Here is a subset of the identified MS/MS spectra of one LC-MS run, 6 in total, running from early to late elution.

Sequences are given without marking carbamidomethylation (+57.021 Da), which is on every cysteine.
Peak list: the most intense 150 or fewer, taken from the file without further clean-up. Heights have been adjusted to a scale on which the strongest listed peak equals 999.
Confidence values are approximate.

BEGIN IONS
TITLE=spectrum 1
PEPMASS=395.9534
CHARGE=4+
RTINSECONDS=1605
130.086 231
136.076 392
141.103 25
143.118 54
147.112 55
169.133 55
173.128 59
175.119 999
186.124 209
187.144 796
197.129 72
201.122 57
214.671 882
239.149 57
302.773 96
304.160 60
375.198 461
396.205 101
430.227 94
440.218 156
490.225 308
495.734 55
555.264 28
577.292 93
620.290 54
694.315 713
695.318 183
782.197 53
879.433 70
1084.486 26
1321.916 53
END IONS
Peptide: TIKETEGKGFDAER
Match probability: 99%
Error: +0.2 ppm
Bonds covered: 7 of 13
Neutral mass: 1579.784 Da
Peak annotations:
- y(1)+, 175.119
- a(2)+, 187.144
- y(6)+, 694.315
- y(3)+, 375.198
- y(4)+, 490.225
- GK internal, 186.124
- y(6)+ M+1, 695.318
- y(8)++, 440.218
- b(2)-H2O+, 197.129
- y(8)+, 879.433
- y(2)+, 304.160
- y(9)-H2O++, 495.734
- y(10)++, 555.264

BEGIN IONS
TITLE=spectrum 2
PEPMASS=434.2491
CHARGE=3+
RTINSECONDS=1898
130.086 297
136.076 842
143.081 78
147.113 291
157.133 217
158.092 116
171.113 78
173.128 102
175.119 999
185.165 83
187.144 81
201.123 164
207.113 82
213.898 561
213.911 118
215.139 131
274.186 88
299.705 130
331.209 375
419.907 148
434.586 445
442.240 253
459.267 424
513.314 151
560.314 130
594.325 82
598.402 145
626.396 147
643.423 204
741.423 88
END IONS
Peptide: IVRGSLDTQGVR
Match probability: 99%
Error: -0.3 ppm
Bonds covered: 8 of 11
Neutral mass: 1299.725 Da
Peak annotations:
- y(1)+, 175.119
- y(4)+, 459.267
- y(3)+, 331.209
- y(4)-NH3+, 442.240
- SL internal, 201.123
- b(5)+, 513.314
- b(6)+, 626.396
- a(6)+, 598.402
- y(5)+, 560.314
- y(1)-NH3+, 158.092
- SL-CO internal, 173.128
- b(7)+, 741.423
- y(2)+, 274.186
- a(2)+, 185.165
- y(11)++, 594.325

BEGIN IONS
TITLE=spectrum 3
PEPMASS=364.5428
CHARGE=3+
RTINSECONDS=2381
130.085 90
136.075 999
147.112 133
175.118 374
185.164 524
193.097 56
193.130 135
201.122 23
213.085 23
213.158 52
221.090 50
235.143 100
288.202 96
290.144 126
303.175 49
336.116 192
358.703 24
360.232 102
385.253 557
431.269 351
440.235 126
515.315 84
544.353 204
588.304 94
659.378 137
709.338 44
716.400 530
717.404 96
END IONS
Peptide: LVYGDLAGRK
Match probability: 90%
Error: -6.3 ppm
Bonds covered: 7 of 9
Neutral mass: 1090.607 Da
Peak annotations:
- immonium Y, 136.075
- y(7)+, 716.400
- a(2)+, 185.164
- y(4)+, 431.269
- y(5)+, 544.353
- YGD internal, 336.116
- y(6)+, 659.378
- y(1)+, 147.112
- y(8)++, 440.235
- y(3)+, 360.232
- y(7)+ M+1, 717.404
- y(1)-NH3+, 130.085
- YG-CO internal, 193.097
- b(2)+, 213.158
- YG internal, 221.090
- y(7)++, 358.703

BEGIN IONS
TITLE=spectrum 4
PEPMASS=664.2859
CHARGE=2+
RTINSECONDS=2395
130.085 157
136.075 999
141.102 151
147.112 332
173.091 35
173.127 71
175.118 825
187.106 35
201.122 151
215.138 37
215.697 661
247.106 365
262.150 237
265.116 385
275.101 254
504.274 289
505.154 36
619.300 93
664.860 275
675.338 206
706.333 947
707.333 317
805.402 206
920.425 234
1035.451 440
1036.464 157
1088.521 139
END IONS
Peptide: EYDDVSDIESR
Match probability: 99%
Error: -0.2 ppm
Bonds covered: 8 of 10
Neutral mass: 1326.557 Da
Peak annotations:
- immonium Y, 136.075
- y(6)+, 706.333
- y(1)+, 175.118
- y(9)+, 1035.451
- a(2)+, 265.116
- y(6)+ M+1, 707.333
- y(4)+, 504.274
- b(2)-H2O+, 275.101
- y(2)+, 262.150
- y(8)+, 920.425
- y(7)+, 805.402
- y(5)+, 619.300
- b(4)-H2O+, 505.154
- VS internal, 187.106

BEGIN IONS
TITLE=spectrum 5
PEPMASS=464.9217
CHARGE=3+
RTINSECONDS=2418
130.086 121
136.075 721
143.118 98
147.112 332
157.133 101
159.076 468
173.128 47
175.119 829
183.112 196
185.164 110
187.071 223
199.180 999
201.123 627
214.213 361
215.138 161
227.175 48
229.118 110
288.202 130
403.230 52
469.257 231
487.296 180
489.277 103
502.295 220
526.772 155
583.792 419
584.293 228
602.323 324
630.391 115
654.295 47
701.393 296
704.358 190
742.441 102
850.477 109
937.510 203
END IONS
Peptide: LINDSGYKVVER
Match probability: 99%
Error: +1.7 ppm
Bonds covered: 8 of 11
Neutral mass: 1391.743 Da
Peak annotations:
- a(2)+, 199.180
- y(1)+, 175.119
- immonium Y, 136.075
- VE-CO internal, 201.123
- y(10)++, 583.792
- y(8)++, 469.257
- y(10)++ M+1, 584.293
- y(4)+, 502.295
- y(8)+, 937.510
- y(9)++, 526.772
- y(5)+, 630.391
- VE internal, 229.118
- y(7)+, 850.477
- y(3)+, 403.230
- b(2)+, 227.175

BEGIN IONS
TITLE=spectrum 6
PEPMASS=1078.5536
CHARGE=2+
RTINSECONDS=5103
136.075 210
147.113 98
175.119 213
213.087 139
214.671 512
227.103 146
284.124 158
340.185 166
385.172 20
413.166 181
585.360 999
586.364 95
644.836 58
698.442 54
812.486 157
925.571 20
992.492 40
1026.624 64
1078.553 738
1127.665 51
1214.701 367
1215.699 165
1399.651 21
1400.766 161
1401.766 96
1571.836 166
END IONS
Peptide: ATPDAEGNWSTTLNIPELVK
Match probability: 99%
Error: +6.0 ppm
Bonds covered: 12 of 19
Neutral mass: 2155.093 Da
Peak annotations:
- y(5)+, 585.360
- y(11)+, 1214.701
- PDAE internal, 413.166
- y(14)+, 1571.836
- IPE internal, 340.185
- y(11)+ M+1, 1215.699
- y(12)+, 1400.766
- PDA internal, 284.124
- y(7)+, 812.486
- PE internal, 227.103
- PD internal, 213.087
- y(1)+, 147.113
- y(12)+ M+1, 1401.766
- y(5)+ M+1, 586.364
- y(9)+, 1026.624
- y(6)+, 698.442
- y(10)+, 1127.665
- y(18)++, 992.492
- b(4)+, 385.172
- y(8)+, 925.571

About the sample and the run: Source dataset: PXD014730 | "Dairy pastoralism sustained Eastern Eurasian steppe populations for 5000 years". Ancient dental calculus from individuals at archaeological sites in the Eastern Eurasian steppe was analysed by shotgun proteomics to detect dietary milk proteins. The aim was to date the onset of ruminant and horse dairying across about 5000 years. Recorded for this sample: organism: Homo sapiens (ancient); material: dental calculus; extract: demineralized, SP3 protein extraction. Cleaved with trypsin. MS instrument: Q Exactive.